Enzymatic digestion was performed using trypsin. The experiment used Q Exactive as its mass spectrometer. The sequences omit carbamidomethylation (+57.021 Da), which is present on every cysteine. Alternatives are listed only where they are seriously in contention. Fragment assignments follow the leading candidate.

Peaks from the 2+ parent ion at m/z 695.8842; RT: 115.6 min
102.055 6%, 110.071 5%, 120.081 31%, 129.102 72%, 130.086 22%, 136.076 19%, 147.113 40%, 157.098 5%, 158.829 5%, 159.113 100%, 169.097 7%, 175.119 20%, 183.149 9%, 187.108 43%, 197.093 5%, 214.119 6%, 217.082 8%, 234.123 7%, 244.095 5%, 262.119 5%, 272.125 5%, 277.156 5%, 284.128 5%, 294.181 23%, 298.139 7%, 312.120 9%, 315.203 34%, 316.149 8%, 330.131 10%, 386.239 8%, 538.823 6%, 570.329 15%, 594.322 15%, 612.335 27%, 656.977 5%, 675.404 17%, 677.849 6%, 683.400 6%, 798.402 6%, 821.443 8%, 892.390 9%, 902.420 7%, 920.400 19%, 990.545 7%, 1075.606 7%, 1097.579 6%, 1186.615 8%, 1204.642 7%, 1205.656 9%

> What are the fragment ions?
147.113 y1
294.181 y2
570.329 y4
683.400 y5
1075.606 y8
1204.642 y9
187.108 b2
316.149 b3
821.443 b7
1097.579 b9
129.102 y1-H2O
130.086 y1-NH3
277.156 y2-NH3
594.322 y9-NH3^2+
169.097 b2-H2O
298.139 b3-H2O
159.113 a2
102.055 immonium E
120.081 immonium F
136.076 immonium Y
1205.656 y9 iso1

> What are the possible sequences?
SVETYKIYIFK
P(correct): 99%